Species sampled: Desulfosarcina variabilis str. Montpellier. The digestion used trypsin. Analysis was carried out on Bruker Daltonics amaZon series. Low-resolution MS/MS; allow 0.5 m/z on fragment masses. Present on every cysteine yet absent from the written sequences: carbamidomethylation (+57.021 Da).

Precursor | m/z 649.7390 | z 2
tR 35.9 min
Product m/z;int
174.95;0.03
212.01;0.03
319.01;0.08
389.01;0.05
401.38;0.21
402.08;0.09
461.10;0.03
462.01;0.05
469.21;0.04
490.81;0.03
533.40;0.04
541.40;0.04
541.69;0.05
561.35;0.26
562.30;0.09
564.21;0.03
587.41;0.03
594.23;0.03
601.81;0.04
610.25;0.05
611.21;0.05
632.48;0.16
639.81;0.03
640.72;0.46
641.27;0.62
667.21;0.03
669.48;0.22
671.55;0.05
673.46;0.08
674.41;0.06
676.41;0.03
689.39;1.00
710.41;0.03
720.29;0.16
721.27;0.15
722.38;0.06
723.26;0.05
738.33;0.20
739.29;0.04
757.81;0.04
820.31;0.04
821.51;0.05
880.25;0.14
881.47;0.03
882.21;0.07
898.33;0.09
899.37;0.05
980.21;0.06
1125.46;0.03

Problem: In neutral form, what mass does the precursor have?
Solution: That works out to 1297.463 Da: (m/z − 1.00728) × 2.

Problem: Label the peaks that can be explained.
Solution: [(401.38, "y3"), (461.10, "b4-H2O"), (490.81, "y8++"), (541.40, "y9++"), (561.35, "y4"), (562.30, "y4 M+1"), (610.25, "b5"), (632.48, "y5"), (640.72, "prec-H2O++"), (667.21, "b6"), (689.39, "y6"), (710.41, "a7"), (720.29, "b7-H2O"), (738.33, "b7"), (739.29, "b7 M+1"), (880.25, "b8-H2O"), (898.33, "b8"), (899.37, "b8 M+1")]

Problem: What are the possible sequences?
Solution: CGTCMGACPER (very strong)

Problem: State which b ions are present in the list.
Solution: b5, b6, b7 and b8.

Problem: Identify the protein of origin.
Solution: Heterodisulfide reductase subunit A (DSCO28_47910, A0A5K7ZVE9, Desulfosarcina ovata), residues 602 to 612; number of other genes with the same peptide: 1.

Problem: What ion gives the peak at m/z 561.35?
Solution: m/z 561.35 is due to y4, that is, the last 4 residues (CPER), charge 1+.

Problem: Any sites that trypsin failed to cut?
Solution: No missed sites.